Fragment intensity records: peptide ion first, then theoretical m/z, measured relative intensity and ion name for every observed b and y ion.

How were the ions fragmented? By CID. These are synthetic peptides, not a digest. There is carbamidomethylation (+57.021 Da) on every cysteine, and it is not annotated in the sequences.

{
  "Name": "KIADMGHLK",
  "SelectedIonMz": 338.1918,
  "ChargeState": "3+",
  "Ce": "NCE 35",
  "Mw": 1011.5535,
  "x": [130.602,147.113,199.132,260.197,293.163,313.223,377.189,386.195,428.250,433.731,442.737,454.277],
  "intensity": [0.07,0.07,0.07,0.07,1.00,0.07,0.07,0.14,0.36,0.14,0.36,0.14],
  "assignment": ["y2++","y1+","y3++","y2+","y5++","b3+","b7++","y7++","b4+","b8++","y8++","y4+"]
}

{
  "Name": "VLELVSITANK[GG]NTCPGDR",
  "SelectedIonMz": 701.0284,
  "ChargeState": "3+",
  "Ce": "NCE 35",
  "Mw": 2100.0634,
  "x": [213.160,342.202,353.153,410.174,444.220,455.286,531.243,554.355,588.265,604.251,623.783,641.387,674.307,705.298,730.849,749.417,754.471,774.365,819.341,823.899,829.433,855.519,877.959,880.441,906.470,926.556,944.963,963.983,1001.505,1282.737],
  "intensity": [0.06,0.11,0.01,0.03,0.16,0.16,0.05,0.19,0.10,0.08,0.18,0.06,0.41,0.01,0.15,0.07,0.04,1.00,0.08,0.28,0.03,0.04,0.02,0.44,0.01,0.03,0.81,0.01,0.07,0.01],
  "assignment": ["b2+","b3+","y6++","y7++","y4+","b4+","y8++","b5+","y9++","y5+","y10++","b6+","y11++","y6+","y12++","b13++","b7+","y13++","y7+","y14++","b14++","b8+","b15++","y15++","b16++","b9+","y16++","b17++","y17++","b11+"]
}

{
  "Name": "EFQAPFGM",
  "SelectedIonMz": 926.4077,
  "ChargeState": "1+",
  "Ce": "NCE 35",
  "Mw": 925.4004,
  "x": [354.148,405.177,451.201,476.214,522.238,573.267,650.297,720.335,777.357],
  "intensity": [0.01,0.02,1.00,0.04,0.19,0.03,0.08,0.09,0.18],
  "assignment": ["y3+","b3+","y4+","b4+","y5+","b5+","y6+","b6+","b7+"]
}

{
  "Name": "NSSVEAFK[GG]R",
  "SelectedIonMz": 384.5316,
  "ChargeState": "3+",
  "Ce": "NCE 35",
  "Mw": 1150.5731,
  "x": [175.119,202.082,209.132,282.666,289.114,318.185,417.257,432.240,475.756,489.238,517.225,519.272,564.325,588.262,635.362,764.405,863.473],
  "intensity": [0.18,0.26,0.13,0.46,0.04,0.90,0.52,0.54,1.00,0.03,0.07,0.67,0.24,0.05,0.14,0.09,0.01],
  "assignment": ["y1+","b2+","y2++","y3++","b3+","y4++","y2+","y6++","y7++","b8++","b5+","y8++","y3+","b6+","y4+","y5+","y6+"]
}

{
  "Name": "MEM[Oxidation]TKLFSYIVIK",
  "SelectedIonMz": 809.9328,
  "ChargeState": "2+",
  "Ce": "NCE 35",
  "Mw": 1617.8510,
  "x": [260.197,359.265,408.126,491.802,509.173,574.262,630.804,635.413,637.268,679.891,722.445,736.880,744.413,750.352,869.513,897.421,982.597,1110.692,1147.516,1211.740,1260.600,1359.669,1472.753],
  "intensity": [0.08,0.25,0.08,0.08,0.17,0.17,0.25,0.17,0.17,0.75,0.42,0.08,0.17,0.25,0.75,0.17,1.00,0.25,0.17,0.25,0.17,0.33,0.08],
  "assignment": ["y2+","y3+","b3+","y8++","b4+","b9++","b10++","y5+","b5+","y11++","y6+","b12++","y12++","b6+","y7+","b7+","y8+","y9+","b9+","y10+","b10+","b11+","b12+"]
}

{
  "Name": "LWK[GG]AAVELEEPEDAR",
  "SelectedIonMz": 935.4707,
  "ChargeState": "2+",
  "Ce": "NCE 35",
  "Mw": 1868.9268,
  "x": [300.171,361.183,423.185,479.727,490.226,513.293,542.309,544.249,577.814,587.278,593.783,613.346,642.335,664.820,684.383,716.321,755.383,783.451,785.889,812.896,845.364,848.415,878.929,912.494,958.448,1025.578,1087.490,1154.620,1186.559,1257.596,1283.663,1328.633,1380.716,1509.758,1570.771,1624.785,1695.822],
  "intensity": [0.02,0.04,0.02,0.01,0.03,0.01,0.37,0.01,0.01,1.00,0.02,0.26,0.02,0.01,0.24,0.59,0.05,0.49,0.56,0.01,0.51,0.03,0.39,0.36,0.47,0.24,0.73,0.40,0.52,0.46,0.65,0.60,0.01,0.02,0.04,0.09,0.04],
  "assignment": ["b2+","y3+","y7++","y8++","y4+","b8++","b3+","y9++","b9++","y5+","y10++","b4+","b10++","y12++","b5+","y6+","b12++","b6+","y13++","b13++","y7+","b14++","y14++","b7+","y8+","b8+","y9+","b9+","y10+","y11+","b10+","y12+","b11+","b12+","y13+","b13+","b14+"]
}